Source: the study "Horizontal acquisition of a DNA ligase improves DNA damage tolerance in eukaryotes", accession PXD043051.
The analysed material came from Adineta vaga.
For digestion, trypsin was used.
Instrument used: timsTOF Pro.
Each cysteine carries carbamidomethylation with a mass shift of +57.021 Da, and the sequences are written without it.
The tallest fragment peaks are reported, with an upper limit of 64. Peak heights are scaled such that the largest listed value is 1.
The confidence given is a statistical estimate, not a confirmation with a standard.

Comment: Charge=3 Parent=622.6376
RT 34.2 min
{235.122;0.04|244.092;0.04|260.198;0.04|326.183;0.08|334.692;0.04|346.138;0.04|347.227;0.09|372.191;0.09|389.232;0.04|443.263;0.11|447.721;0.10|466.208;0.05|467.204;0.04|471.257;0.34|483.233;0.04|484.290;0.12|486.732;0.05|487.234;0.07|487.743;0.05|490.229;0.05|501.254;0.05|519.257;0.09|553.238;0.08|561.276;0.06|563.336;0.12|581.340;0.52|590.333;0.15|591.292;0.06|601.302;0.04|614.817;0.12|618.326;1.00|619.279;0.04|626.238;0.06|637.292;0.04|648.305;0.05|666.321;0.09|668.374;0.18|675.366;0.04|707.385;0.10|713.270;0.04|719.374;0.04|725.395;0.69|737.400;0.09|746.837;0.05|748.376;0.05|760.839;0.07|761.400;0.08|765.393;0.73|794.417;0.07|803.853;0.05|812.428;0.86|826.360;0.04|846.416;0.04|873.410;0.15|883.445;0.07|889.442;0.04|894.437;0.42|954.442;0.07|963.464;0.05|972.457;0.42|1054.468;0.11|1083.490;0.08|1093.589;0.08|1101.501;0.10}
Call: KGADVFFECSGSPHSIK
Estimated confidence: 0.99
Also possible: none
Mods: only the fixed ones
Chemical formula: C82H124N22O26S
Intensity explained: 76%
Matched peaks: 260.198 y(2) +IK, 347.227 y(3) +S, 484.290 y(4) +H, 581.340 y(5) +P, 668.374 y(6) +S, 334.692 y(6)++, 725.395 y(7) +G, 812.428 y(8) +S, 972.457 y(9) +C, 486.732 y(9)++, 1101.501 y(10) +E, 372.191 b(4), 471.257 b(5) +V, 618.326 b(6) +F, 765.393 b(7) +F, 894.437 b(8) +E, 447.721 b(8)++, 1054.468 b(9) +C, 803.853 b(15)++, 563.336 y(5)-H2O, 707.385 y(7)-H2O, 794.417 y(8)-H2O, 954.442 y(9)-H2O, 1083.490 y(10)-H2O, 601.302 b(6)-NH3, 443.263 a(5), 590.333 a(6), 737.400 a(7), 244.092 int(GAD)